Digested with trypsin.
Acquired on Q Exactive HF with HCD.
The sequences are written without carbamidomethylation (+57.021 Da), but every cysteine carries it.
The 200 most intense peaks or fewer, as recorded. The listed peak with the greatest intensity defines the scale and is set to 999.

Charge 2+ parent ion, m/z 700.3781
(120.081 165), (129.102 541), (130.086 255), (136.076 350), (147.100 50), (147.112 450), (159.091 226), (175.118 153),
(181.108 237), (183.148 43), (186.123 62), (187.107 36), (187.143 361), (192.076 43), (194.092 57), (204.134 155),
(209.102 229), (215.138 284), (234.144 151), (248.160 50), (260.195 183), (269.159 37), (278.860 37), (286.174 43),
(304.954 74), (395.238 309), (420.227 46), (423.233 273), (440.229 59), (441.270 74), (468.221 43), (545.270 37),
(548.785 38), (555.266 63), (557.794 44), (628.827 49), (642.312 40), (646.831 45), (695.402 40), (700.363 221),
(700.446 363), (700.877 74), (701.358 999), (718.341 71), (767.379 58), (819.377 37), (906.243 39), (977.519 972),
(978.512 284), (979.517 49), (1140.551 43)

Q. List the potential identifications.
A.
  TLAHPISQEYLK (confidence 99%)

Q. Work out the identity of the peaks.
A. 129.10 y1-H2O, 130.09 y1-NH3, 136.08 imm(Y), 147.11 y1, 181.11 internal AH-CO, 187.14 a2, 209.10 internal AH, 215.14 b2, 260.20 y2, 286.17 b3, 395.24 a4, 423.23 b4, 548.79 y9-H2O++, 557.79 y9++, 718.34 internal PISQEY, 977.52 y8, 1140.55 b10